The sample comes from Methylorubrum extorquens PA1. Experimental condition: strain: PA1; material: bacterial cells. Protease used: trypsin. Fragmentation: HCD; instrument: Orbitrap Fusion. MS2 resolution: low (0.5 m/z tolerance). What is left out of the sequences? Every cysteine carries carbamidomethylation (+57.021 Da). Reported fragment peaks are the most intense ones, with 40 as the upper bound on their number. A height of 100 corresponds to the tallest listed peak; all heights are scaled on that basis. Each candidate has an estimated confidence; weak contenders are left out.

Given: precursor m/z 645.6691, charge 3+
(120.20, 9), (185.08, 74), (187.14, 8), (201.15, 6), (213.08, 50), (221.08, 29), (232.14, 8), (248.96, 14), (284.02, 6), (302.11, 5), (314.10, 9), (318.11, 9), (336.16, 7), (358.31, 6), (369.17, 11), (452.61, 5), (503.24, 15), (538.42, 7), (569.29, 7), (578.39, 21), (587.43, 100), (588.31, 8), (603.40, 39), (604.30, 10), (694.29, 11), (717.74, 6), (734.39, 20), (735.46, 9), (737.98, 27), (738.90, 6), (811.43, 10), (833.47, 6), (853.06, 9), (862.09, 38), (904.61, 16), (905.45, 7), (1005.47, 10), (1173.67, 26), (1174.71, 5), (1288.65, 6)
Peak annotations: 120.20 [imm F] | 185.08 [a(2)] | 213.08 [b(2)] | 232.14 [y(2)] | 302.11 [y(5)(2+)] | 314.10 [b(3)] | 336.16 [y(9)(3+)] | 369.17 [y(3)] | 452.61 [y(8)(2+)] | 503.24 [y(9)(2+)] | 578.39 [y(11)-H2O(2+)] | 587.43 [y(11)(2+)] | 603.40 [y(5)] | 604.30 [y(5) iso1] | 694.29 [y(13)(2+)] | 734.39 [y(6)] | 735.46 [y(6) iso1] | 737.98 [y(14)(2+)] | 811.43 [y(15)(2+)] | 862.09 [y(16)(2+)] | 904.61 [y(8)] | 905.45 [y(8) iso1] | 1005.47 [y(9)] | 1173.67 [y(11)] | 1174.71 [y(11) iso1] | 1288.65 [y(12)]
Assignment: IVTFSVDPATGIMPHHGR
Probability: 0.99
Elemental formula: C86H135N25O24S
Error: +1.1 ppm
Explained intensity: 81%
Backbone bonds with an ion: 12 of 17
From protein: Succinate--CoA ligase [ADP-forming] subunit beta (sucC, A0A1S1P7B2)
Taxon: Methylorubrum extorquens
Neutral mass: 1933.985 Da
Order not shown by the fragments: I1-V2, P8-A9, G11-I12, P14-H15, G17-R18